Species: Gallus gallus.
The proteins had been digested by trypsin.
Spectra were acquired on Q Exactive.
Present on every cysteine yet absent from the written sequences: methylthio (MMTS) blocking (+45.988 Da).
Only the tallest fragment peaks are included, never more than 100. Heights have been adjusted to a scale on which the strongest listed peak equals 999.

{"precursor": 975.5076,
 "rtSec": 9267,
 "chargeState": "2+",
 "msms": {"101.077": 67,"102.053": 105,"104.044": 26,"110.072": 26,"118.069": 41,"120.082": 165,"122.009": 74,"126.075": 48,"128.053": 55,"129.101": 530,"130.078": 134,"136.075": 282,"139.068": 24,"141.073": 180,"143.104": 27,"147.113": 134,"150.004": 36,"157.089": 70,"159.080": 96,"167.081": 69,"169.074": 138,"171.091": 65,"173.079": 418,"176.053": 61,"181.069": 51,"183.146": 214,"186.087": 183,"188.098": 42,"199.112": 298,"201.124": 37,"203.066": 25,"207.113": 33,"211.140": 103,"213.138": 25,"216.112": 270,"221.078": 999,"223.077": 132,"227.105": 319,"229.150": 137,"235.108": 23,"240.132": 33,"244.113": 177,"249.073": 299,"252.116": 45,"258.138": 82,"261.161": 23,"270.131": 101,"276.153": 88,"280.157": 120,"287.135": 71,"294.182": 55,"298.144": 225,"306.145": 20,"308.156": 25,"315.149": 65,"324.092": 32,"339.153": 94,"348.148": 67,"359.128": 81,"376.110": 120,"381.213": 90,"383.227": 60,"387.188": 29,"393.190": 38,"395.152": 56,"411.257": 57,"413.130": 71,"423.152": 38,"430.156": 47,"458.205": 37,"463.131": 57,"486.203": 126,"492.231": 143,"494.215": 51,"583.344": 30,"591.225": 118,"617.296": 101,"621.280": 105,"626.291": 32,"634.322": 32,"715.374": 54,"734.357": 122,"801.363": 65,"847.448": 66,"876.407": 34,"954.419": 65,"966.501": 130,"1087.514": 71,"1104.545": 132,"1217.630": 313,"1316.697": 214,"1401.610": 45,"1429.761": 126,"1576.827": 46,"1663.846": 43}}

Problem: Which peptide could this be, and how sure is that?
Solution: QSASFLVLQEILESEEK, 0.99

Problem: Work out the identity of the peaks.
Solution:
y1-H2O 129.101
y10 1217.630
y11 1316.697
immonium F 120.082
y4 492.231
y1 147.113
y9 1104.545
parent-H2O²⁺ 966.501
y12 1429.761
y6 734.357
y5 621.280
b6-NH3 617.296
y2 276.153
y9-NH3 1087.514
b3 287.135
y7 847.448
b7-H2O 715.374
y13 1576.827
b6 634.322
y3-H2O 387.188
int ASF 306.145

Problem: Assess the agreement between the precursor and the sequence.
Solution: Theory gives m/z 975.5069; the error is then +0.7 ppm.

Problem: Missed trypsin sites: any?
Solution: Zero missed sites.